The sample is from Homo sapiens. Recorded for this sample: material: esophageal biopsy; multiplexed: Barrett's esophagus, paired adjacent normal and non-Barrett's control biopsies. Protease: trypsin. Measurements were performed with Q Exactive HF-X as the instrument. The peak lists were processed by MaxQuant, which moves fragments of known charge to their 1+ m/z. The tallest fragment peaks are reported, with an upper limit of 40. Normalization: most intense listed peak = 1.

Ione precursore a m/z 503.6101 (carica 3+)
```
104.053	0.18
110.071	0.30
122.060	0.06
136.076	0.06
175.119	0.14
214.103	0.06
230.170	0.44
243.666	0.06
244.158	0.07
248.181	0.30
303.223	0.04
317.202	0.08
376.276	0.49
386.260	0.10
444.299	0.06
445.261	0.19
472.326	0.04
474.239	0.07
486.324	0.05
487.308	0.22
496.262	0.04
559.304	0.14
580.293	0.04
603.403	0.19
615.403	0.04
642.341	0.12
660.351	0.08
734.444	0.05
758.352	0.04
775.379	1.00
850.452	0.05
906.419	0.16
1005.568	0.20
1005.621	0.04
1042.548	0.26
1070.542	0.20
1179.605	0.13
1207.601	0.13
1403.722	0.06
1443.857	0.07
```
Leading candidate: (tmt)-SQNTDMVQK(tmt)
Reliability: 0.99
Other candidates: n/a
Mods: a TMT 6/10/11-plex tag on the N-terminus and a TMT 6/10/11-plex tag on K9 | Formula: C57[13C]8H111N15[15N]2O21S | Precursor error: +1.0 ppm | Bonds covered: 7 of 8 | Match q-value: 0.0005 | From protein: Clathrin interactor 1 (CLINT1, Q14677) | Location: 459-467 | Neutral mass: 1507.808 Da
Fragment ions: 376.276 [y1]; 603.403 [y3]; 734.444 [y4]; 317.202 [b1]; 445.261 [b2]; 559.304 [b3]; 660.351 [b4]; 775.379 [b5]; 906.419 [b6]; 486.324 [y2-H2O]; 487.308 [y2-NH3]; 244.158 [y2-NH3^2]; 642.341 [b4-H2O]; 758.352 [b5-NH3]; 104.053 [imm(M)]; 230.170 [intact tag]